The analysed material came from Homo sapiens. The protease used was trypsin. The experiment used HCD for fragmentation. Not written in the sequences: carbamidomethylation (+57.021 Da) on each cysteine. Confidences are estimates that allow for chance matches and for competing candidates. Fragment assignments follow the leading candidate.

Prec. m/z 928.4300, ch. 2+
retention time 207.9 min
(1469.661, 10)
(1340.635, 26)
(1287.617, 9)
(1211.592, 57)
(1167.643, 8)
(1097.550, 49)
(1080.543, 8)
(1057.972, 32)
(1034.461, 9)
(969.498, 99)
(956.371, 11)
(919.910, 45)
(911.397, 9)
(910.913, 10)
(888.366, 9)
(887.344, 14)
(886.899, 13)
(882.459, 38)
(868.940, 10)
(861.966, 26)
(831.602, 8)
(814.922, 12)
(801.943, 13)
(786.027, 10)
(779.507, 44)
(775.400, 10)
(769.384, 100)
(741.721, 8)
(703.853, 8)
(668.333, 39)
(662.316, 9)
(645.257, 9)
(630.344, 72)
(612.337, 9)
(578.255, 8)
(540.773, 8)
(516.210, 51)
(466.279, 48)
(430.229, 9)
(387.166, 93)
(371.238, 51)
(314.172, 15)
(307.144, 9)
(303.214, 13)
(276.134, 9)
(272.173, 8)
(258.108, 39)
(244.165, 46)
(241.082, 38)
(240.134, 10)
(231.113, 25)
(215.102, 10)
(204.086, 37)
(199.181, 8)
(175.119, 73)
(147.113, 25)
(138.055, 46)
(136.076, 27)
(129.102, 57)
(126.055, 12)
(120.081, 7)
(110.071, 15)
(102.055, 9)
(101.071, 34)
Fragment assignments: 175.119 y1+ +R | 303.214 y2+ +K | 466.279 y3+ +Y | 668.333 y5+ +SD | 769.384 y6+ +T | 882.459 y7+ +L | 969.498 y8+ +S | 1097.550 y9+ +Q | 1211.592 y10+ +N | 1340.635 y11+ +E | 1469.661 y12+ +E | 387.166 b3+ +[Gln->pyro-Glu]-QFQ | 516.210 b4+ +E | 645.257 b5+ +E | 887.344 b7+ +NQ | 1080.543 y9-NH3+ | 540.773 y9-NH3++ | 662.316 y11-NH3++ | 956.371 b8-H2O+ | 231.113 a2+ | 919.910 precursor-NH3++ | 258.108 QE internal | 276.134 FQ internal | 430.229 QSLT internal | 101.071 Imm-Q | 102.055 Imm-E | 120.081 Imm-F | 136.076 Imm-Y
Plausible peptides:
1. [Gln->pyro-Glu]-QFQEENQSLTSDYKR	99%
Mods: cyclisation to pyroglutamate on the N-terminus
Chemical formula: C79H118N22O30
Calculated mass: 1854.8384 Da
Mass error: +3.8 ppm
Intensity explained: 57%
Cleavages seen: 11 of 14
Protein match: Dynein regulatory complex protein 1 (DRC1, Q96MC2)
Protein positions: 361-375
Protein's organism: Homo sapiens